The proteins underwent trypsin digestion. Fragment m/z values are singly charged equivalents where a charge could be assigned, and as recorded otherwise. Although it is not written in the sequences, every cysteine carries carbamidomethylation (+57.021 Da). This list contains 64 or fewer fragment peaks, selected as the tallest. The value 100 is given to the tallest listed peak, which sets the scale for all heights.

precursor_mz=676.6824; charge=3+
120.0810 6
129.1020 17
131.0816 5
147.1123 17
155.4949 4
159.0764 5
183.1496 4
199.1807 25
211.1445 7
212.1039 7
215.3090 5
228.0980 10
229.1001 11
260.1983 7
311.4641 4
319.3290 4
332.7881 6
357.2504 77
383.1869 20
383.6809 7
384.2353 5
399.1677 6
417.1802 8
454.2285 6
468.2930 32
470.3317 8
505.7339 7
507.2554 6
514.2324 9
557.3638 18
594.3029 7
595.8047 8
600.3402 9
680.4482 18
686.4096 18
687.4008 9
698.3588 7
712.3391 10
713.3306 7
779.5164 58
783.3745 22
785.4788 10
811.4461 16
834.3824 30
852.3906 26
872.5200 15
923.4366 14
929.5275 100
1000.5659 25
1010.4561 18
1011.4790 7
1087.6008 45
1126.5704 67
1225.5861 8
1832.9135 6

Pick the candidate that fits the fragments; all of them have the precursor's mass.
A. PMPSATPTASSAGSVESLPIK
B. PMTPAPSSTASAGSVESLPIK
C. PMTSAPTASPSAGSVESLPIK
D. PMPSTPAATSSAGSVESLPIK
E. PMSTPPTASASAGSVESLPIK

PMSTPPTASASAGSVESLPIK, listed as E.

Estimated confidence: confident, 99%
Explained peaks: 929.5275 y9+; 357.2504 y3+; 1087.6008 y11+; 852.3906 b9-H2O+; 1000.5659 y10+; 783.3745 b8+; 557.3638 y5+; 1010.4561 b11-H2O+; 686.4096 y6+; 147.1123 y1+; 129.1020 y1-H2O+; 872.5200 y8+; 923.4366 b10-H2O+; 229.1001 b2+; 785.4788 y7+; 712.3391 b7+; 514.2324 b5+; 417.1802 b4+; 470.3317 y4+; 211.1445 int. LP; 260.1983 y2+; 454.2285 int. PPTAS; 399.1677 b4-H2O+; 159.0764 int. AS; 131.0816 int. AS-CO; 384.2353 y7-H2O++; 183.1496 int. LP-CO